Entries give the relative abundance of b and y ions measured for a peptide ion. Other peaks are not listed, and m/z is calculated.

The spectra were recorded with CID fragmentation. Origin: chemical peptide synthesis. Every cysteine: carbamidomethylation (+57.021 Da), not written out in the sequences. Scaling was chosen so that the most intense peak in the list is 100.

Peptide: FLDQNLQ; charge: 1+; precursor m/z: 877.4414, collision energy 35
261.16|1 b(2)
374.20|3 y(3)
376.19|5 b(3)
502.26|4 y(4)
504.25|10 b(4)
617.29|11 y(5)
618.29|25 b(5)
730.37|2 y(6)
731.37|100 b(6)

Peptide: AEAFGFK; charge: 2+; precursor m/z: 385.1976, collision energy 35
147.11|2 y(1)
201.09|41 b(2)
272.12|9 b(3)
294.18|2 y(2)
349.68|4 y(6)^2
351.20|7 y(3)
419.19|2 b(4)
498.27|14 y(4)
569.31|100 y(5)
623.28|2 b(6)
698.35|4 y(6)

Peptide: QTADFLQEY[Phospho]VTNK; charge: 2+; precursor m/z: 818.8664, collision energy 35
261.16|9 y(2)
301.15|4 b(3)
362.20|34 y(3)
416.18|4 b(4)
417.18|4 y(6)^2
461.27|29 y(4)
481.20|2 y(7)^2
537.75|9 y(8)^2
563.25|7 b(5)
611.28|27 y(9)^2
668.79|42 y(10)^2
676.33|12 b(6)
704.30|64 y(5)
754.84|43 y(12)^2
804.39|24 b(7)
833.34|78 y(6)
933.43|11 b(8)
961.40|49 y(7)
1074.49|100 y(8)
1176.46|4 b(9)
1221.56|45 y(9)
1275.53|8 b(10)
1336.58|23 y(10)
1376.58|5 b(11)
1407.62|16 y(11)
1490.62|9 b(12)

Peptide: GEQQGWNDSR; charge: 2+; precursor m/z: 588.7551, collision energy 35
175.12|1 y(1)
187.07|5 b(2)
262.15|23 y(2)
315.13|17 b(3)
367.66|2 y(6)^2
377.18|19 y(3)
431.69|3 y(7)^2
443.19|23 b(4)
491.22|61 y(4)
495.72|71 y(8)^2
500.21|21 b(5)
560.24|2 y(9)^2
677.30|30 y(5)
686.29|29 b(6)
734.32|100 y(6)
800.33|8 b(7)
862.38|45 y(7)
915.36|18 b(8)
990.44|5 y(8)
1002.39|5 b(9)

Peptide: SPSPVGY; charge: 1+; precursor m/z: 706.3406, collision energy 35
239.10|1 y(2)
272.12|3 b(3)
338.17|3 y(3)
369.18|3 b(4)
435.22|100 y(4)
468.25|27 b(5)
522.26|56 y(5)
525.27|55 b(6)
619.31|5 y(6)

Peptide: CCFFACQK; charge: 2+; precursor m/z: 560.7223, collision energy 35
275.17|6 y(2)
321.07|33 b(2)
327.16|1 y(5)^2
400.69|3 y(6)^2
435.20|28 y(3)
468.14|38 b(3)
480.71|2 y(7)^2
506.24|61 y(4)
615.21|12 b(4)
653.31|66 y(5)
686.24|10 b(5)
800.38|100 y(6)
846.27|4 b(6)
960.41|4 y(7)
974.33|8 b(7)

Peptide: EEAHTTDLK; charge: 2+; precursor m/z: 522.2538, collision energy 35
259.09|4 b(2)
260.20|91 y(2)
330.13|2 b(3)
357.69|4 y(6)^2
393.21|9 y(7)^2
449.20|8 b(8)^2
457.73|4 y(8)^2
467.19|6 b(4)
476.27|11 y(4)
568.24|4 b(5)
577.32|11 y(5)
714.38|8 y(6)
784.31|100 b(7)
785.42|34 y(7)
897.39|6 b(8)

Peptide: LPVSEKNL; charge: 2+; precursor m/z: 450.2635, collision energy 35
211.14|11 b(2)
246.14|3 y(2)
310.21|6 b(3)
327.69|1 b(6)^2
345.20|5 y(6)^2
374.24|3 y(3)
384.72|15 b(7)^2
393.72|100 y(7)^2
397.24|2 b(4)
503.28|4 y(4)
526.29|3 b(5)
590.31|24 y(5)
654.38|9 b(6)
689.38|23 y(6)
768.43|4 b(7)
786.44|11 y(7)

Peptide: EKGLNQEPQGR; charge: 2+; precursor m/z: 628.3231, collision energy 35
232.14|5 y(2)
258.14|4 b(2)
271.65|2 b(5)^2
315.17|3 b(3)
360.20|2 y(3)
414.70|1 y(7)^2
457.25|100 y(4)
471.24|2 y(8)^2
499.75|1 y(9)^2
512.76|1 b(9)^2
541.27|1 b(10)^2
542.29|5 b(5)
563.80|7 y(10)^2
586.29|41 y(5)
670.35|5 b(6)
714.35|25 y(6)
799.39|16 b(7)
828.40|2 y(7)
1024.51|1 b(9)
1081.53|2 b(10)